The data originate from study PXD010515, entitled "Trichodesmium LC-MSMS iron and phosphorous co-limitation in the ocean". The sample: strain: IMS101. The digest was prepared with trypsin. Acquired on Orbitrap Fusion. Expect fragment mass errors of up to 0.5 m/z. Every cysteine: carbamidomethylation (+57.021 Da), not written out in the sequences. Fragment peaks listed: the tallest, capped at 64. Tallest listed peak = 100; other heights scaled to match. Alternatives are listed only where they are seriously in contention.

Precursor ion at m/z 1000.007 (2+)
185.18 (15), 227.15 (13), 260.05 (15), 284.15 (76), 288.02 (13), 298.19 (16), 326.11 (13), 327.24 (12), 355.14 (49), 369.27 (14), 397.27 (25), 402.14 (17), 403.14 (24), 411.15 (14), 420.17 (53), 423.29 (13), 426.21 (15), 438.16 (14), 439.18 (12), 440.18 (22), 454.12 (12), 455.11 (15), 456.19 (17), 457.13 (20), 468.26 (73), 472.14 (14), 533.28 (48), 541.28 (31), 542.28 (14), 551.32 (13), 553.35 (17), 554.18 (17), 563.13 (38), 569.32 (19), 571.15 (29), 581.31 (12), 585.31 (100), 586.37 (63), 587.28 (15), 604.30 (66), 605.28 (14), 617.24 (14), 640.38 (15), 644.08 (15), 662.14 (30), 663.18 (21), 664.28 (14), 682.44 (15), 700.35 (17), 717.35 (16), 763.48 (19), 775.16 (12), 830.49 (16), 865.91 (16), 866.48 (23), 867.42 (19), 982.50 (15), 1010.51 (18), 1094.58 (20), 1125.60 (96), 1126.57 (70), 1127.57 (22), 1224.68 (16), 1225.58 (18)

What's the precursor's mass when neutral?
1997.999 Da, which is the difference m/z − 1.00728 multiplied by 2.

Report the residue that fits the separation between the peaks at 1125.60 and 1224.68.
The step is 99.08; valine (V) has residue mass 99.07 and matches it.

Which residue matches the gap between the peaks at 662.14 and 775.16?
The residue matching the gap of 113.02 is leucine or isoleucine (L/I), residue mass 113.08.

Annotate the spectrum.
585.31 (y5), 700.35 (y6), 1125.60 (y10), 1224.68 (y11), 288.02 (b3), 403.14 (b4), 563.13 (b5), 662.14 (b6), 775.16 (b7), 1010.51 (y9-H2O), 644.08 (b6-H2O), 260.05 (a3), 1126.57 (y10 13C)

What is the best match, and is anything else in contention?
DGDDCVIVPSLKDPEVLK
Confidence: 0.99

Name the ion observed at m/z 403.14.
Ion b4 is the peak at m/z 403.14: the first 4 residues (DGDD), charge 1+.

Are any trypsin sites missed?
Missed sites: 1, after K12.

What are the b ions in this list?
b3, b4, b5, b6 and b7.